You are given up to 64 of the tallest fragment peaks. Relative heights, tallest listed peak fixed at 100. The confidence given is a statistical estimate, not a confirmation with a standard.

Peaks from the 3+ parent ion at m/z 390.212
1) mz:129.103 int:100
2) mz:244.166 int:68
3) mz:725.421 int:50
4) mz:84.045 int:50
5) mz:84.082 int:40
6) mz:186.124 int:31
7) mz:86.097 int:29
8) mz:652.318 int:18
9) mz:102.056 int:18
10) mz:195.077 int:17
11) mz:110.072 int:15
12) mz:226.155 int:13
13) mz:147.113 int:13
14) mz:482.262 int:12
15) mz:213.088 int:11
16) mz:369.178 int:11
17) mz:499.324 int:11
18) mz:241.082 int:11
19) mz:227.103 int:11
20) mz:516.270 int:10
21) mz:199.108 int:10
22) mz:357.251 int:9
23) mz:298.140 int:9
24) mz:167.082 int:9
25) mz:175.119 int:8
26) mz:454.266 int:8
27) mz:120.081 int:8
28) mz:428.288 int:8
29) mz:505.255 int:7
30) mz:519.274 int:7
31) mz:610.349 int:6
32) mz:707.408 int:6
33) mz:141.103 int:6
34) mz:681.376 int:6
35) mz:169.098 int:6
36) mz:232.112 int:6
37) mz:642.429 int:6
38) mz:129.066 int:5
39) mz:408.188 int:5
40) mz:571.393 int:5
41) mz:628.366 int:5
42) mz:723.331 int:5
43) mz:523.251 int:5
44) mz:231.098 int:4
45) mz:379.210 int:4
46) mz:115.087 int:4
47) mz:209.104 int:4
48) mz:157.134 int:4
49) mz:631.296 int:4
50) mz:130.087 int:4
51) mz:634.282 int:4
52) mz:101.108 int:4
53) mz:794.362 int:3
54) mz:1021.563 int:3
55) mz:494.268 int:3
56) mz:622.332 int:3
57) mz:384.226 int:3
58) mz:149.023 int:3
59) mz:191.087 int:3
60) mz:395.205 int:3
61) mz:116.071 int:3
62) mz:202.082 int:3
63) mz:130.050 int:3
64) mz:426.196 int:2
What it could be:
1) EEGKPEAALPK	0.99
Formula: C51H85N13O18; Monoisotopic mass: 1167.6136 Da; Backbone bonds with an ion: 7 of 10; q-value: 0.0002; Protein: Elongation factor Ts (tsf, A0ABY3YYW5); Protein positions: 219-229; Observed mass: 1167.614 Da; Residues whose order the peaks leave open: E1-K4
Fragment annotation:
1) mz:129.103 int:100 y1-H2O+
2) mz:244.166 int:68 y2+
3) mz:725.421 int:50 y7+
4) mz:84.045 int:50 immonium E-H2O
5) mz:84.082 int:40 immonium K-NH3
6) mz:186.124 int:31 ?
7) mz:86.097 int:29 immonium L/I
8) mz:652.318 int:18 ?
9) mz:102.056 int:18 a1+
10) mz:195.077 int:17 ?
11) mz:110.072 int:15 ?
12) mz:226.155 int:13 y2-H2O+
13) mz:147.113 int:13 y1+
14) mz:482.262 int:12 internal PEAAL
15) mz:213.088 int:11 ?
16) mz:369.178 int:11 internal PEAA
17) mz:499.324 int:11 y5+
18) mz:241.082 int:11 b2-H2O+
19) mz:227.103 int:11 ?
20) mz:516.270 int:10 ?
21) mz:199.108 int:10 ?
22) mz:357.251 int:9 y3+
23) mz:298.140 int:9 internal PEA
24) mz:167.082 int:9 ?
25) mz:175.119 int:8 ?
26) mz:454.266 int:8 ?
27) mz:120.081 int:8 ?
28) mz:428.288 int:8 y4+
29) mz:505.255 int:7 ?
30) mz:519.274 int:7 ?
31) mz:610.349 int:6 ?
32) mz:707.408 int:6 y7-H2O+
33) mz:141.103 int:6 ?
34) mz:681.376 int:6 ?
35) mz:169.098 int:6 ?
36) mz:232.112 int:6 ?
37) mz:642.429 int:6 ?
38) mz:129.066 int:5 ?
39) mz:408.188 int:5 ?
40) mz:571.393 int:5 ?
41) mz:628.366 int:5 y6+
42) mz:723.331 int:5 b7-H2O+
43) mz:523.251 int:5 b5-H2O+
44) mz:231.098 int:4 a2+
45) mz:379.210 int:4 ?
46) mz:115.087 int:4 ?
47) mz:209.104 int:4 ?
48) mz:157.134 int:4 ?
49) mz:631.296 int:4 ?
50) mz:130.087 int:4 y1-NH3+
51) mz:634.282 int:4 ?
52) mz:101.108 int:4 immonium K
53) mz:794.362 int:3 ?
54) mz:1021.563 int:3 y10-H2O+
55) mz:494.268 int:3 ?
56) mz:622.332 int:3 ?
57) mz:384.226 int:3 ?
58) mz:149.023 int:3 ?
59) mz:191.087 int:3 ?
60) mz:395.205 int:3 ?
61) mz:116.071 int:3 ?
62) mz:202.082 int:3 ?
63) mz:130.050 int:3 ?
64) mz:426.196 int:2 b4-H2O+

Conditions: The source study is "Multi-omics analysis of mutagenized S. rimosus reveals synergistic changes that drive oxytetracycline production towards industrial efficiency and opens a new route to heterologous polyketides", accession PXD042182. The sample derives from Streptomyces rimosus subsp. rimosus. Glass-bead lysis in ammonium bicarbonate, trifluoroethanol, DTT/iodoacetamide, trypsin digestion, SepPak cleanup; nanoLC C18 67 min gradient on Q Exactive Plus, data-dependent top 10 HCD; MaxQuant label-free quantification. The sample: material: cells. Proteolytic enzyme: trypsin. These are deconvoluted peaks, so an ion of higher charge, the precursor included, can appear at its 1+ m/z.